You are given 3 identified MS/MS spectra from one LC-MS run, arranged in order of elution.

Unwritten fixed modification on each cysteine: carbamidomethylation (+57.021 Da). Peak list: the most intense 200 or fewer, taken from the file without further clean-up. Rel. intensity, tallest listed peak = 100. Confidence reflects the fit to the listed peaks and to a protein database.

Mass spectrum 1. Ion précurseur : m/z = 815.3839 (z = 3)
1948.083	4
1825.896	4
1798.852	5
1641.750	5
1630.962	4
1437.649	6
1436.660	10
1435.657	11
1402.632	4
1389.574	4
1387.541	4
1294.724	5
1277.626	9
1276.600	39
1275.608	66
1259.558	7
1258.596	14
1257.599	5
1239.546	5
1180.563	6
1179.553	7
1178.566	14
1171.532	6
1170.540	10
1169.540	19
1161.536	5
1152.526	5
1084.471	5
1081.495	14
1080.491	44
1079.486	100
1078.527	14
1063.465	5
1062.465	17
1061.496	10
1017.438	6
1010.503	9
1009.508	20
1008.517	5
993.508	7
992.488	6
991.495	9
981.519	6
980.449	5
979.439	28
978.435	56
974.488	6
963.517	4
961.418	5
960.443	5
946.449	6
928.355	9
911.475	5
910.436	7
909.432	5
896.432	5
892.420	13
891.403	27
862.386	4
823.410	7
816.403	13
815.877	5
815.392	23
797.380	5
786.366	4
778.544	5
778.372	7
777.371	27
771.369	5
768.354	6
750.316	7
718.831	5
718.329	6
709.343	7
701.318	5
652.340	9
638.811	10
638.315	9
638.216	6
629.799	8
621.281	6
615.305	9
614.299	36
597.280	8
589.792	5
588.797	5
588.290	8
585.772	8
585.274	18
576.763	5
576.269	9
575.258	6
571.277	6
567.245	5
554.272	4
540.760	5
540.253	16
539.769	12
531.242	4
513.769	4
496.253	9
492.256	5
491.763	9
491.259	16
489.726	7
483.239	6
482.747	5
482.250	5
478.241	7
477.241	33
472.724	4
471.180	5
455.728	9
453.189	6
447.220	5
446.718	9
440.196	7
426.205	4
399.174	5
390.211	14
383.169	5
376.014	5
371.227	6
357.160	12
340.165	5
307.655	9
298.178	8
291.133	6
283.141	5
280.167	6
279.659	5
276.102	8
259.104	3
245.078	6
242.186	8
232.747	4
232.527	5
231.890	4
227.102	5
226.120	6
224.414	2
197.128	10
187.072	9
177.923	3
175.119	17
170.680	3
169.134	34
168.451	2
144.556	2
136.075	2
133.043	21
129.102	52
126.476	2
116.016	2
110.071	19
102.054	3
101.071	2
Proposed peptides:
- LKESGHGNSVCPVTSNYHSSQR: 0.95
Explained intensity: 68% | Bond coverage: 16 of 21
Fragment ions:
| m/z | ion |
|---|---|
| 101.071 | imm(Q) |
| 102.054 | imm(E) |
| 110.071 | imm(H) |
| 133.043 | imm(C(cam)) |
| 136.075 | imm(Y) |
| 169.134 | int PV-CO |
| 175.119 | y1 |
| 197.128 | int PV |
| 242.186 | b2 |
| 259.104 | int GNS |
| 280.167 | int PVT-H2O |
| 298.178 | int PVT |
| 307.655 | y5^2+ |
| 357.160 | int VCP |
| 371.227 | b3 |
| 390.211 | y3 |
| 446.718 | b9-H2O^2+ |
| 447.220 | b9-H2O^2+ 13C |
| 455.728 | b9^2+ |
| 477.241 | y4 |
| 478.241 | y4 13C |
| 489.726 | y8^2+ |
| 496.253 | b10-H2O^2+ |
| 531.242 | y9-H2O^2+ |
| 540.253 | y9^2+ |
| 540.760 | y9^2+ 13C |
| 576.269 | b11-H2O^2+ |
| 576.763 | b11-NH3^2+ |
| 585.274 | b11^2+ |
| 585.772 | b11^2+ 13C |
| 589.792 | y10^2+ |
| 597.280 | y5-NH3 |
| 614.299 | y5 |
| 615.305 | y5 13C |
| 629.799 | y11-NH3^2+ |
| 638.315 | y11^2+ |
| 638.811 | y11^2+ 13C |
| 652.340 | b6 |
| 718.329 | y12^2+ |
| 718.831 | y12^2+ 13C |
| 768.354 | b15-H2O^2+ |
| 777.371 | y6 |
| 778.372 | y6 13C |
| 815.392 | precursor^3+ |
| 823.410 | b8 |
| 891.403 | y7 |
| 892.420 | b9-H2O |
| 910.436 | b9 |
| 960.443 | y8-H2O |
| 961.418 | y8-NH3 |
| 978.435 | y8 |
| 979.439 | y8 13C |
| 980.449 | y8 13C2 |
| 981.519 | a10 |
| 991.495 | b10-H2O |
| 1009.508 | b10 |
| 1010.503 | b10 13C |
| 1061.496 | y9-H2O |
| 1062.465 | y9-NH3 |
| 1063.465 | y9-NH3 13C |
| 1079.486 | y9 |
| 1080.491 | y9 13C |
| 1081.495 | y9 13C2 |
| 1152.526 | b11-NH3 |
| 1161.536 | y10-NH3 |
| 1169.540 | b11 |
| 1170.540 | b11 13C |
| 1178.566 | y10 |
| 1257.599 | y11-H2O |
| 1258.596 | y11-NH3 |
| 1275.608 | y11 |
| 1276.600 | y11 13C |
| 1435.657 | y12 |
| 1436.660 | y12 13C |

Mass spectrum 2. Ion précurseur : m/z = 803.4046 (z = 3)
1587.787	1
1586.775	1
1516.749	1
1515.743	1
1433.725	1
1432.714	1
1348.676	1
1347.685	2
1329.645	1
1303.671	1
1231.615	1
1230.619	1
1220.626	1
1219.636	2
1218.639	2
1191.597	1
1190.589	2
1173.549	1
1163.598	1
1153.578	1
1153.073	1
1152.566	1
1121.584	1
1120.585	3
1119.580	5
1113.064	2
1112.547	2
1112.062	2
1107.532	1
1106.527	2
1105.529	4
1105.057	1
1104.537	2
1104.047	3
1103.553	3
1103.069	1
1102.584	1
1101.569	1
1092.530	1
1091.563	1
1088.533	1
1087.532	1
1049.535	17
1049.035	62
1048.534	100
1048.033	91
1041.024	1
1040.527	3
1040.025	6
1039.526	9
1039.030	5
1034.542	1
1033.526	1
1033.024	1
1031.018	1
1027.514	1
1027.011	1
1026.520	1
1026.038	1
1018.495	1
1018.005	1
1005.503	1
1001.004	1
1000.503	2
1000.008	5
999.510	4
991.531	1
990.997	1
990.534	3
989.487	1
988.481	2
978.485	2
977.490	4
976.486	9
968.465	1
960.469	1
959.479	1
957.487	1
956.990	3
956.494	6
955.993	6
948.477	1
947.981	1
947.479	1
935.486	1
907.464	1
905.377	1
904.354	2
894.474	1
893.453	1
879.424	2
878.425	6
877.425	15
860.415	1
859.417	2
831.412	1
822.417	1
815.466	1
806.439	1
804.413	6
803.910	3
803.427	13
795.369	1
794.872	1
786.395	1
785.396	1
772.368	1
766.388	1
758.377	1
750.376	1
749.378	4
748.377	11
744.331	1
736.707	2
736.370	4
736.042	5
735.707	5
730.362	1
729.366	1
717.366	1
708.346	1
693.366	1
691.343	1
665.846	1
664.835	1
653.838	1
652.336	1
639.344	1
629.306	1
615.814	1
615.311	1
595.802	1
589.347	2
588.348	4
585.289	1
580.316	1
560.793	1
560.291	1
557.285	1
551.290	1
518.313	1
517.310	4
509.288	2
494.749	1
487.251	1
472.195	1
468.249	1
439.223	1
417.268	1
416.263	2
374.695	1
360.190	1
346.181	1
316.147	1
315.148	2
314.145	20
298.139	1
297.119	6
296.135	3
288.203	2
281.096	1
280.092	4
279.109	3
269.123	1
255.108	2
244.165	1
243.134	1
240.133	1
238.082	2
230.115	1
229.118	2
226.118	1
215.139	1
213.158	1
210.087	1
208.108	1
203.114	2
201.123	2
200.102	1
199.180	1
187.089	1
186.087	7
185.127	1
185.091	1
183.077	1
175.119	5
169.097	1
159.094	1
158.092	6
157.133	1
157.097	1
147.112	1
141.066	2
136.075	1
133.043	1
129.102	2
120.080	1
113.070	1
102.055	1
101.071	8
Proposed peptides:
- NAQPSPARAPAELEVECATQLR: 0.99
Explained intensity: 78% | Bond coverage: 17 of 21
Fragment ions:
| m/z | ion |
|---|---|
| 101.071 | imm(Q) |
| 102.055 | imm(E) |
| 133.043 | imm(C(cam)) |
| 157.097 | int PS-CO |
| 158.092 | a2 |
| 159.094 | a2 13C |
| 169.097 | int PA |
| 175.119 | y1 |
| 185.091 | int PS |
| 186.087 | b2 |
| 187.089 | b2 13C |
| 200.102 | int AQ |
| 201.123 | int EV-CO |
| 215.139 | int EL-CO |
| 226.118 | int QP |
| 229.118 | int EV |
| 230.115 | int TQ |
| 240.133 | int APA |
| 243.134 | int EL |
| 288.203 | y2 |
| 296.135 | b3-H2O |
| 297.119 | b3-NH3 |
| 298.139 | int PAE |
| 314.145 | b3 |
| 315.148 | b3 13C |
| 374.695 | y6^2+ |
| 416.263 | y3 |
| 417.268 | y3 13C |
| 487.251 | b10-NH3^2+ |
| 517.310 | y4 |
| 518.313 | y4 13C |
| 580.316 | int PSPARA |
| 588.348 | y5 |
| 589.347 | y5 13C |
| 595.802 | b12^2+ |
| 652.336 | b13^2+ |
| 708.346 | b14-NH3^2+ |
| 730.362 | y6-H2O |
| 748.377 | y6 |
| 749.378 | y6 13C |
| 750.376 | y6 13C2 |
| 758.377 | y13^2+ |
| 766.388 | b15^2+ |
| 822.417 | b8 |
| 859.417 | y7-H2O |
| 860.415 | y7-H2O 13C |
| 877.425 | y7 |
| 878.425 | y7 13C |
| 879.424 | y7 13C2 |
| 893.453 | b9 |
| 907.464 | y16^2+ |
| 947.479 | y17-NH3^2+ |
| 947.981 | y17-NH3^2+ 13C |
| 948.477 | y17-NH3^2+ 13C2 |
| 955.993 | y17^2+ |
| 956.494 | y17^2+ 13C |
| 956.990 | y17^2+ 13C2 |
| 957.487 | y17^2+ 13C3 |
| 976.486 | y8 |
| 977.490 | y8 13C |
| 978.485 | y8 13C2 |
| 990.997 | y18-NH3^2+ |
| 999.510 | y18^2+ |
| 1000.008 | y18^2+ 13C |
| 1000.503 | y18^2+ 13C2 |
| 1001.004 | y18^2+ 13C3 |
| 1039.030 | y19-H2O^2+ |
| 1039.526 | y19-NH3^2+ |
| 1040.025 | y19-NH3^2+ 13C |
| 1040.527 | y19-NH3^2+ 13C2 |
| 1041.024 | y19-NH3^2+ 13C3 |
| 1048.033 | y19^2+ |
| 1048.534 | y19^2+ 13C |
| 1049.035 | y19^2+ 13C2 |
| 1049.535 | y19^2+ 13C3 |
| 1087.532 | y9-H2O |
| 1088.533 | y9-H2O 13C |
| 1103.069 | y20-H2O^2+ |
| 1103.553 | y20-NH3^2+ |
| 1104.047 | y20-NH3^2+ 13C |
| 1105.529 | y9 |
| 1106.527 | y9 13C |
| 1107.532 | y9 13C2 |
| 1112.062 | y20^2+ |
| 1190.589 | b12 |
| 1191.597 | b12 13C |
| 1303.671 | b13 |
| 1329.645 | y11-H2O |
| 1432.714 | b14 |
| 1433.725 | b14 13C |
| 1515.743 | y13 |
| 1516.749 | y13 13C |
| 1586.775 | y14 |
| 1587.787 | y14 13C |

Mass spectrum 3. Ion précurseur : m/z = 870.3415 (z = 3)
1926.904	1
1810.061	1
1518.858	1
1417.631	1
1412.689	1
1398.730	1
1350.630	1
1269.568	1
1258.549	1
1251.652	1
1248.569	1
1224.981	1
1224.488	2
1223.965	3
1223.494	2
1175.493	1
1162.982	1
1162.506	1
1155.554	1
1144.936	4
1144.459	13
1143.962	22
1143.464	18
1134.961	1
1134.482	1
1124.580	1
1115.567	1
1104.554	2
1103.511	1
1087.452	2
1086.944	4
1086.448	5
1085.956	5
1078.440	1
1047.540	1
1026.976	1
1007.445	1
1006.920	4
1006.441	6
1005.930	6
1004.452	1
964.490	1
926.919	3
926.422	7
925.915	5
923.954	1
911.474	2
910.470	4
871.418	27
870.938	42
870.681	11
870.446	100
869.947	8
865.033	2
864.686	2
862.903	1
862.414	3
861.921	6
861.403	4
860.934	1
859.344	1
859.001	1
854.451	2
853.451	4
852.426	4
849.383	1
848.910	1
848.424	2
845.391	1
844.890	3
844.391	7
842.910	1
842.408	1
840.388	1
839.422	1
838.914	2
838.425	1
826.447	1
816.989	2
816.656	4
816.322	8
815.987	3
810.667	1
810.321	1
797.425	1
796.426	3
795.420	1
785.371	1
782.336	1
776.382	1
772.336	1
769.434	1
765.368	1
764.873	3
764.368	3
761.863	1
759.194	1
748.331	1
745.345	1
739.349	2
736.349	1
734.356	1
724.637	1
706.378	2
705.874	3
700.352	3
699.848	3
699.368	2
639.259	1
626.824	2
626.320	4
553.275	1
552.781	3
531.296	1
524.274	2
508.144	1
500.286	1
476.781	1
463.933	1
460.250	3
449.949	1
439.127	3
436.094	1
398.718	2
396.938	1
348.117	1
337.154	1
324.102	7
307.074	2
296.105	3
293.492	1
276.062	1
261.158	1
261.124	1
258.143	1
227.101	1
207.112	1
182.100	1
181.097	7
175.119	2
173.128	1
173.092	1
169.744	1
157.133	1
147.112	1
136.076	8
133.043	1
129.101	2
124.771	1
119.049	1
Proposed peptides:
- YCDCCYCEFFGHGGPPAAPTSR: 0.99
Explained intensity: 36% | Bond coverage: 18 of 21
Fragment ions:
| m/z | ion |
|---|---|
| 133.043 | imm(C(cam)) |
| 136.076 | imm(Y) |
| 175.119 | y1 |
| 276.062 | int CD |
| 296.105 | a2 |
| 324.102 | b2 |
| 398.718 | y8^2+ |
| 436.094 | int CDC |
| 439.127 | b3 |
| 460.250 | y4 |
| 524.274 | y11^2+ |
| 531.296 | y5 |
| 552.781 | y12^2+ |
| 626.320 | y13^2+ |
| 626.824 | y13^2+ 13C |
| 699.368 | y7 |
| 699.848 | y14^2+ |
| 700.352 | y14^2+ 13C |
| 759.194 | b5 |
| 764.368 | y15^2+ |
| 764.873 | y15^2+ 13C |
| 796.426 | y8 |
| 797.425 | y8 13C |
| 815.987 | y21^3+ |
| 816.322 | y21^3+ 13C |
| 816.656 | y21^3+ 13C2 |
| 816.989 | y21^3+ 13C3 |
| 844.391 | y16^2+ |
| 844.890 | y16^2+ 13C |
| 845.391 | y16^2+ 13C2 |
| 853.451 | y9 |
| 854.451 | y9 13C |
| 910.470 | y10 |
| 911.474 | y10 13C |
| 925.915 | y17^2+ |
| 926.422 | y17^2+ 13C |
| 926.919 | y17^2+ 13C2 |
| 1005.930 | y18^2+ |
| 1047.540 | y11 |
| 1085.956 | y19^2+ |
| 1104.554 | y12 |
| 1134.961 | y20-NH3^2+ |
| 1143.464 | y20^2+ |
| 1143.962 | y20^2+ 13C |
| 1144.459 | y20^2+ 13C2 |
| 1223.494 | y21^2+ |

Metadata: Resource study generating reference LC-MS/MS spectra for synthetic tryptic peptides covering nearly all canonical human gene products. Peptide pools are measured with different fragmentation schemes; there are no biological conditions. Experimental condition: run type: standard. Spectra were acquired by HCD fragmentation. Material: synthetic peptides.